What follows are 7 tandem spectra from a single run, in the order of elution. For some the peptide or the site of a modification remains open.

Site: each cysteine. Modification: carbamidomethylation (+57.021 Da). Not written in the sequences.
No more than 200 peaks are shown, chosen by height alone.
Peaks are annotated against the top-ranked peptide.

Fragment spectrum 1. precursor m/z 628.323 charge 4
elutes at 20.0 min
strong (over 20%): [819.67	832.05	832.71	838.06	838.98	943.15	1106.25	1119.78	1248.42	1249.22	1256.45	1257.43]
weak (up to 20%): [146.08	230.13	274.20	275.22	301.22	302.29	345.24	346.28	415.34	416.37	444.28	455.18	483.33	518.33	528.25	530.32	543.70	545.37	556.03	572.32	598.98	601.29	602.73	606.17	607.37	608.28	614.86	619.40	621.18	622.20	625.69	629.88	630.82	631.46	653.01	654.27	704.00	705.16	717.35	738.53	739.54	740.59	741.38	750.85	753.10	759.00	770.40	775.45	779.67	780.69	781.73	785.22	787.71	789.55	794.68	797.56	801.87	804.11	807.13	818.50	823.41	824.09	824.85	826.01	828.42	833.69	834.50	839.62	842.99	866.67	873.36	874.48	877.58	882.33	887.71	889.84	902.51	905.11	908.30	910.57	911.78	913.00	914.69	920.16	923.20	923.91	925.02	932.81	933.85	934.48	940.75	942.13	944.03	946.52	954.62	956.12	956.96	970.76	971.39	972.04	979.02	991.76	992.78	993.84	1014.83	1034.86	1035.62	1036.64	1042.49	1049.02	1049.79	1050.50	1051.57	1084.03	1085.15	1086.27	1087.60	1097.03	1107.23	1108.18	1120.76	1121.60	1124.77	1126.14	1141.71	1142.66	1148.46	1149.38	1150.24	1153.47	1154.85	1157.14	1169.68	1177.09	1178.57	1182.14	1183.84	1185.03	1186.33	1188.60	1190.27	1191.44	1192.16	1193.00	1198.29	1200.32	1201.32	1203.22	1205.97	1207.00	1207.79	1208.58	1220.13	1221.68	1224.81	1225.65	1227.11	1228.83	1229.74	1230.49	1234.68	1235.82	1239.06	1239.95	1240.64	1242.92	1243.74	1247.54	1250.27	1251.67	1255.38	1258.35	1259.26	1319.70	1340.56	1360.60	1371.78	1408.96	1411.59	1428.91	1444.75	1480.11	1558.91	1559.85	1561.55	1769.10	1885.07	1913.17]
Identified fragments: no ion series assigned
Putative peptide: no reliable match

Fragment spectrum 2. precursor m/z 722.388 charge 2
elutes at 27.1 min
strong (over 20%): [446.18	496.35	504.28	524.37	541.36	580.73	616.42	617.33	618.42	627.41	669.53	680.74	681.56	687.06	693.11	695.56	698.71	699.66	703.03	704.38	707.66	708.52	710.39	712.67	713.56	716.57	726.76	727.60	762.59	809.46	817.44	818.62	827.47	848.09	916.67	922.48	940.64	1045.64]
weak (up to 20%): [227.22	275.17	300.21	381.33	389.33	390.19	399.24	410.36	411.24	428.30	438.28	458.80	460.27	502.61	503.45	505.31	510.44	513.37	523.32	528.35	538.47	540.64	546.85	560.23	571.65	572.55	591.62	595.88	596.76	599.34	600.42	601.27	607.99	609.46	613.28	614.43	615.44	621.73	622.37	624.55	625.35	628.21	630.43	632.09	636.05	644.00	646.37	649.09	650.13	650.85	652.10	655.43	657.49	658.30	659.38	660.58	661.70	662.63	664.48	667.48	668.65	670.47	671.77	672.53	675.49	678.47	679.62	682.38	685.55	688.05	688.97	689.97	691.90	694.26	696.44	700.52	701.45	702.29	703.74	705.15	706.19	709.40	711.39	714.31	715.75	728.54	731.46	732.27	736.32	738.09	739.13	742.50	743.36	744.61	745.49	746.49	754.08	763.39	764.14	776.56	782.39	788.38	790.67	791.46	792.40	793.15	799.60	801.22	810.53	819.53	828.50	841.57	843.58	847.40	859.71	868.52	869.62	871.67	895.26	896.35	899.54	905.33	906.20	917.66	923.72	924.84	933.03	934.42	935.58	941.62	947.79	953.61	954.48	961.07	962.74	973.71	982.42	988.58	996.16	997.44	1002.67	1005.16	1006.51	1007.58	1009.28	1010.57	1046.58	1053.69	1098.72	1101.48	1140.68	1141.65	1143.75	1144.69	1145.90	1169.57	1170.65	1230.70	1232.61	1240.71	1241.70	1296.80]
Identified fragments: no ion series assigned
Putative peptide: unknown

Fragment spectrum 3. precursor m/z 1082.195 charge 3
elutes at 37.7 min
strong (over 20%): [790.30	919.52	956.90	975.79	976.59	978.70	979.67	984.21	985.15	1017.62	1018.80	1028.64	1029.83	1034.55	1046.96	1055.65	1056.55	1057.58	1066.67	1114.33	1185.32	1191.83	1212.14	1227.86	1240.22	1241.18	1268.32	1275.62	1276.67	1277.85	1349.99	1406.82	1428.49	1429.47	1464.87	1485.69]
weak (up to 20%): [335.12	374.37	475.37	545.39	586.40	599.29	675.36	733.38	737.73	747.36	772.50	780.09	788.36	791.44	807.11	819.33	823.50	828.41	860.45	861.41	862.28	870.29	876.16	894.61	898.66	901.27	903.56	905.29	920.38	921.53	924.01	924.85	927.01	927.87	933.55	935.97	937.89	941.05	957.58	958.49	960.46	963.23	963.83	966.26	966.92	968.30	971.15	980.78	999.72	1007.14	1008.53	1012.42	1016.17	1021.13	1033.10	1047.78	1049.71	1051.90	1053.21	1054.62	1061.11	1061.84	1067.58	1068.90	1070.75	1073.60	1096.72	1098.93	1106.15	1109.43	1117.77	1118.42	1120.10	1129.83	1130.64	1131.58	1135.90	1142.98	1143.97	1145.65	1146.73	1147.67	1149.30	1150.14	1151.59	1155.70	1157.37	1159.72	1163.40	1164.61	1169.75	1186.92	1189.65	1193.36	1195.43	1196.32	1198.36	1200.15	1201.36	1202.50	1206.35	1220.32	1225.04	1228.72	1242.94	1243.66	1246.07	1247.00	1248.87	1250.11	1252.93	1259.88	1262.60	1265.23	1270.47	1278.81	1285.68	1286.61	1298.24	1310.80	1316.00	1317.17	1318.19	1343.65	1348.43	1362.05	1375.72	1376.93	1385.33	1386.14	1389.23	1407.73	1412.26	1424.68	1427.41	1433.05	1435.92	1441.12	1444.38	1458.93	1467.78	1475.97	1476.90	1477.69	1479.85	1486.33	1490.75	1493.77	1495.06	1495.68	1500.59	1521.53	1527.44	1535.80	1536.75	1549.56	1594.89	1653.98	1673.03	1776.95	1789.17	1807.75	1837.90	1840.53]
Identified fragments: no ion series assigned
Putative peptide: no reliable match

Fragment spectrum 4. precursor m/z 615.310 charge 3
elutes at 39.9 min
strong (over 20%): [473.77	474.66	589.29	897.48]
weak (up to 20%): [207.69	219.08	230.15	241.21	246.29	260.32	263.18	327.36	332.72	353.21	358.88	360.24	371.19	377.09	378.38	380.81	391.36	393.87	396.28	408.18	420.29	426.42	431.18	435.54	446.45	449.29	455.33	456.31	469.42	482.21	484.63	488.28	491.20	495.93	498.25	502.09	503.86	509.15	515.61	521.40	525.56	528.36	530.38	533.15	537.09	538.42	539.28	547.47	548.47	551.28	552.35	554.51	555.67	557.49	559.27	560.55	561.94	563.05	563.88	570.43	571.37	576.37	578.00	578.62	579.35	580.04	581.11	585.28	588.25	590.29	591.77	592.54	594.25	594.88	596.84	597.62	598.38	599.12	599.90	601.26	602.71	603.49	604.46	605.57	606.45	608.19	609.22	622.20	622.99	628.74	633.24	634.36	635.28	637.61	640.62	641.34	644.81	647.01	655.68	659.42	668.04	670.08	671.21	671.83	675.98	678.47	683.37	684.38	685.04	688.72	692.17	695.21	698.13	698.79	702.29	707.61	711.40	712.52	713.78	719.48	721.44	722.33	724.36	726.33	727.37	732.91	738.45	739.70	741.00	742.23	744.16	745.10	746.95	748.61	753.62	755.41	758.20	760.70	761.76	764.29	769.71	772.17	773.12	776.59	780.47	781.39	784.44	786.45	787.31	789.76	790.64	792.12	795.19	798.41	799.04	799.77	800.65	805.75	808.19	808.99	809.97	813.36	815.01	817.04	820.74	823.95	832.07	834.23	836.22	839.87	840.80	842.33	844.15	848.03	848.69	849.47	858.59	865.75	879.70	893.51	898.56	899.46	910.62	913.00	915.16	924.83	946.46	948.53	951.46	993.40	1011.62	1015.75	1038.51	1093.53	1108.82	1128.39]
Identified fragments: no ion series assigned
Putative peptide: no peptide assigned

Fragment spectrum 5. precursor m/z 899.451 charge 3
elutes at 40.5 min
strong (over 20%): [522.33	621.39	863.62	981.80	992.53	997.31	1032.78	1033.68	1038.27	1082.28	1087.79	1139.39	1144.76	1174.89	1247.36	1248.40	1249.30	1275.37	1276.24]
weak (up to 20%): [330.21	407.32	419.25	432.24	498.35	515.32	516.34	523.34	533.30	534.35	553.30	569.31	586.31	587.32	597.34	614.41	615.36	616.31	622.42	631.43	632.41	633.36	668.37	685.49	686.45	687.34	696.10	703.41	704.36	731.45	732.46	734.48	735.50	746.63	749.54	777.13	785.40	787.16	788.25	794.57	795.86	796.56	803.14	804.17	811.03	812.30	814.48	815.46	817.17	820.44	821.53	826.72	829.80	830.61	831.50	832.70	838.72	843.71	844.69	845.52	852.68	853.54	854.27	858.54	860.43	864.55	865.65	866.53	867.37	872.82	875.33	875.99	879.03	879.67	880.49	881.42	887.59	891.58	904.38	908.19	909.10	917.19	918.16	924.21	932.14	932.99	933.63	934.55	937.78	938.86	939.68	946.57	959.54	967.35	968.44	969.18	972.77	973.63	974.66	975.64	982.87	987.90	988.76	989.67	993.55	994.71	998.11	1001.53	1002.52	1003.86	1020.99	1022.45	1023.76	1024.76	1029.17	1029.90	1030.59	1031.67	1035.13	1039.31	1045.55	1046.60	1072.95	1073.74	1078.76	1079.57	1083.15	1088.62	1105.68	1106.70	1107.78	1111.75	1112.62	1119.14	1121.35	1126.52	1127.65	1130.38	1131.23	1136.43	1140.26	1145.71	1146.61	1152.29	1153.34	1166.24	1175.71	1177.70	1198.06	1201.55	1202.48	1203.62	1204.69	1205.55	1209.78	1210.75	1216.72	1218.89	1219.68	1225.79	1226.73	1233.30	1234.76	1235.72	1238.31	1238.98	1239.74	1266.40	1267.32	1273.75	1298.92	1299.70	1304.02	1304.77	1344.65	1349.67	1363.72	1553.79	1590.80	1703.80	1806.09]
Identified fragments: no ion series assigned
Putative peptide: no peptide assigned

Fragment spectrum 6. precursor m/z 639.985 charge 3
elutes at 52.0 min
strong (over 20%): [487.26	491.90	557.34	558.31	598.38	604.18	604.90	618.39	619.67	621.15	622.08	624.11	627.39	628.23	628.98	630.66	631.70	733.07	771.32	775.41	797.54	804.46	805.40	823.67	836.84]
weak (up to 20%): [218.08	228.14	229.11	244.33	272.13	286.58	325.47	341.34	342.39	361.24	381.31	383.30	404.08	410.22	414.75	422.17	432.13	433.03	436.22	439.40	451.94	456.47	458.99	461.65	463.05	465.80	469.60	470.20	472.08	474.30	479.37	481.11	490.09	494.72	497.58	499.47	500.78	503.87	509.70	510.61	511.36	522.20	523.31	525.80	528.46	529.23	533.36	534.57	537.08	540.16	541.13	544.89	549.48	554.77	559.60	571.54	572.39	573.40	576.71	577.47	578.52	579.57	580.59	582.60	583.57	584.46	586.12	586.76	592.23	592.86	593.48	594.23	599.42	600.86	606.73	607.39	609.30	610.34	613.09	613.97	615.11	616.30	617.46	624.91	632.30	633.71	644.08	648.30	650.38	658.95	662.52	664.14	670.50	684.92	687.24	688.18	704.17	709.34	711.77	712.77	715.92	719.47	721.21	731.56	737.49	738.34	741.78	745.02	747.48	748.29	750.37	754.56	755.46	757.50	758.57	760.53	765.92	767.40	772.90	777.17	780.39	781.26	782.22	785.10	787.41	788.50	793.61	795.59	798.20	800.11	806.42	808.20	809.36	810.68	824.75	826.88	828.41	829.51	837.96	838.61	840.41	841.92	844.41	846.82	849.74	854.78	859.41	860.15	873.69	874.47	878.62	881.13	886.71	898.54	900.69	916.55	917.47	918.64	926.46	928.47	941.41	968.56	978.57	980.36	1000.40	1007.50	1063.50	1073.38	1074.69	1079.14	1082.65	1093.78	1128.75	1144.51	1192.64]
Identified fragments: no ion series assigned
Putative peptide: unassigned

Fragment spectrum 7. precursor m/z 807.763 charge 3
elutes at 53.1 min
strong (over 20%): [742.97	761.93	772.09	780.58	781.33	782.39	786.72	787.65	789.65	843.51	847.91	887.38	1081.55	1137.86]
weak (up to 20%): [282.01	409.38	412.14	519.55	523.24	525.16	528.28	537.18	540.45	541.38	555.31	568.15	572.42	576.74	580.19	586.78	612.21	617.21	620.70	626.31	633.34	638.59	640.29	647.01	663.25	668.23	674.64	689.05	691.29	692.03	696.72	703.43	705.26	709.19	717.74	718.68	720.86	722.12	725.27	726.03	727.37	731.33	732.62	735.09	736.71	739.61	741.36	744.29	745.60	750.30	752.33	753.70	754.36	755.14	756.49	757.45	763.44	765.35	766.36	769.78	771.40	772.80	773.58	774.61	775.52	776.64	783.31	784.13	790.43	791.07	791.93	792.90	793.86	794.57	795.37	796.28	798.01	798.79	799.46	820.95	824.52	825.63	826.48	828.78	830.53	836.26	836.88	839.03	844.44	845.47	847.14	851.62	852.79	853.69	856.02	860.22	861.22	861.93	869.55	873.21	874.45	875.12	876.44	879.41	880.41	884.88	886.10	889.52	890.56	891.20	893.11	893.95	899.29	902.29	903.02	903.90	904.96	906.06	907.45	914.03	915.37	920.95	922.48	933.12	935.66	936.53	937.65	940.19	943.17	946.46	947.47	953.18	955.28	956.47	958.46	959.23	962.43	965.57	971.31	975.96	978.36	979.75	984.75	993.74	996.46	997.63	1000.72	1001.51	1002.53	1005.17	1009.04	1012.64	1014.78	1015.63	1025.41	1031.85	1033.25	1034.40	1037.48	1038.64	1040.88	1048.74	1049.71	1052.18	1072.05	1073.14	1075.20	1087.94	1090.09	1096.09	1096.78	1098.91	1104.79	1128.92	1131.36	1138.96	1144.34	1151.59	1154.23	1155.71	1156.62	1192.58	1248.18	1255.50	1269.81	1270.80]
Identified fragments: no ion series assigned
Putative peptide: unassigned

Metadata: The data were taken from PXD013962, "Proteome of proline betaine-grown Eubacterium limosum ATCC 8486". The sample material stems from Eubacterium limosum. Recorded for this sample: strain: ATCC 8486; material: cells; medium: defined medium with 50 mM proline betaine; treatment: growth substrate proline betaine. For digestion, trypsin was used. The data come from Orbitrap Fusion. Fragment tolerance: 0.5 m/z.